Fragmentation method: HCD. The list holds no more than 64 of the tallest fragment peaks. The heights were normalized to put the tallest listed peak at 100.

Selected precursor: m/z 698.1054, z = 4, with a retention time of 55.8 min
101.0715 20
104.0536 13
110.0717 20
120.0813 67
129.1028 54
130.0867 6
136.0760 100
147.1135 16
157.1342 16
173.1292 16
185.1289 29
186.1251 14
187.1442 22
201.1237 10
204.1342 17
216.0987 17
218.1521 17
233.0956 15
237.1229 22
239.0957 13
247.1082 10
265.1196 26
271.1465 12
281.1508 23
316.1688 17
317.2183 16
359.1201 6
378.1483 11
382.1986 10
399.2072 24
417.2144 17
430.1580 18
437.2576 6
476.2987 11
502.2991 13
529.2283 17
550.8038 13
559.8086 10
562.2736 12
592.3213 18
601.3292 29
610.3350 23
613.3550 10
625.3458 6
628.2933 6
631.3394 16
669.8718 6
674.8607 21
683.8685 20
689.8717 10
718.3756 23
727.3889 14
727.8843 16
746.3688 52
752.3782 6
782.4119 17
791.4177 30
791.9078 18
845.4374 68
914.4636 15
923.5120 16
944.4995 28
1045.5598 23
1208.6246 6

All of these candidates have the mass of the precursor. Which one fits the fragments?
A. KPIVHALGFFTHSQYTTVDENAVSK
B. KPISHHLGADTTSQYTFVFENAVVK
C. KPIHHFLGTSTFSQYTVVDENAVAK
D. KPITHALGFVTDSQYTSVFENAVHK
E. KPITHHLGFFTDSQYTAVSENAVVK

Candidate C. Looking at matched b and y ions, we get 3 for A, 2 for B, 19 for C, 1 for D and 2 for E.

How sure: probable, 90%
Identified fragments: 147.11 -> y1+, 218.15 -> y2+, 317.22 -> y3+, 502.30 -> y5+, 631.34 -> y6+, 316.17 -> y6++, 746.37 -> y7+, 845.44 -> y8+, 944.50 -> y9+, 1045.56 -> y10+, 1208.62 -> y11+, 476.30 -> b4+, 613.36 -> b5+, 437.26 -> b7++, 559.81 -> b10++, 610.34 -> b11++, 683.87 -> b12++, 727.39 -> b13++, 791.42 -> b14++, 129.10 -> y1-H2O+, 130.09 -> y1-NH3+, 201.12 -> y2-NH3+, 550.80 -> b10-H2O++, 601.33 -> b11-H2O++, 674.86 -> b12-H2O++, 718.38 -> b13-H2O++, 782.41 -> b14-H2O++, 914.46 -> b16-H2O++, 216.10 -> internal SQ, 237.12 -> internal YT-CO, 247.11 -> internal YT-H2O, 265.12 -> internal YT, 359.12 -> internal DEN, 430.16 -> internal DENA, 101.07 -> Q immonium, 110.07 -> H immonium, 120.08 -> F immonium, 136.08 -> Y immonium, 727.88 -> b13++ isotope